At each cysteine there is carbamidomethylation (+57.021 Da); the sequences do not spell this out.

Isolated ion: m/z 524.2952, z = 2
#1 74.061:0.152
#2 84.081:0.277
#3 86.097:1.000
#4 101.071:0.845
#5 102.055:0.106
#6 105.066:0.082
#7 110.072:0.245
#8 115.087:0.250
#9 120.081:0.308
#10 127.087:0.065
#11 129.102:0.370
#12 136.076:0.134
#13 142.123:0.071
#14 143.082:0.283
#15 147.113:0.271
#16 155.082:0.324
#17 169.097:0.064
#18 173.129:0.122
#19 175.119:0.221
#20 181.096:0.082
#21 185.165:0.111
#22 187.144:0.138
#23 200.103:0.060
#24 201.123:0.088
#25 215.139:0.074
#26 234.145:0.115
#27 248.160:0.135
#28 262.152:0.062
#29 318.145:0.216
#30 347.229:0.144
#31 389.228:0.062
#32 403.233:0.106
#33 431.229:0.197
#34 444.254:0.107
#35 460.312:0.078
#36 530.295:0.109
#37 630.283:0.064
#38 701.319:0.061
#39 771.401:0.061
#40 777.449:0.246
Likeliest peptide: AAQPGYLVTK
Confidence: very high, 99%
PTMs: none | Monoisotopic mass: 1046.5760 Da | Precursor error: -0.2 ppm | Intensity explained: 65% | Bonds covered: 6 of 9 | Observed mass: 1046.576 Da
Matched peaks:
#1 74.061:0.152 [T immonium]
#2 84.081:0.277 [K-NH3 immonium]
#3 86.097:1.000 [L/I immonium]
#4 101.071:0.845 [Q immonium]
#5 102.055:0.106 [n/a]
#6 105.066:0.082 [n/a]
#7 110.072:0.245 [n/a]
#8 115.087:0.250 [a2+]
#9 120.081:0.308 [n/a]
#10 127.087:0.065 [n/a]
#11 129.102:0.370 [y1-H2O+]
#12 136.076:0.134 [Y immonium]
#13 142.123:0.071 [n/a]
#14 143.082:0.283 [b2+]
#15 147.113:0.271 [y1+]
#16 155.082:0.324 [n/a]
#17 169.097:0.064 [n/a]
#18 173.129:0.122 [n/a]
#19 175.119:0.221 [n/a]
#20 181.096:0.082 [n/a]
#21 185.165:0.111 [n/a]
#22 187.144:0.138 [n/a]
#23 200.103:0.060 [n/a]
#24 201.123:0.088 [n/a]
#25 215.139:0.074 [n/a]
#26 234.145:0.115 [n/a]
#27 248.160:0.135 [y2+]
#28 262.152:0.062 [n/a]
#29 318.145:0.216 [PGY internal]
#30 347.229:0.144 [y3+]
#31 389.228:0.062 [y7++]
#32 403.233:0.106 [n/a]
#33 431.229:0.197 [PGYL internal]
#34 444.254:0.107 [y8-H2O++]
#35 460.312:0.078 [y4+]
#36 530.295:0.109 [PGYLV internal]
#37 630.283:0.064 [n/a]
#38 701.319:0.061 [n/a]
#39 771.401:0.061 [n/a]
#40 777.449:0.246 [y7+]

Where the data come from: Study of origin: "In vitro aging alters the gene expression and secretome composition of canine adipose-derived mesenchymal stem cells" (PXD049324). Organism(s): Canis lupus familiaris. Experimental condition: strain: adipose-derived mesenchymal stem cells; material: secretome (conditioned culture medium); health: healthy donor; medium: serum-free DMEM low glucose, 48 h; extract: TCA/deoxycholate protein precipitation, trypsin digest. Cleavage enzyme: trypsin. MS instrument: Q Exactive Plus.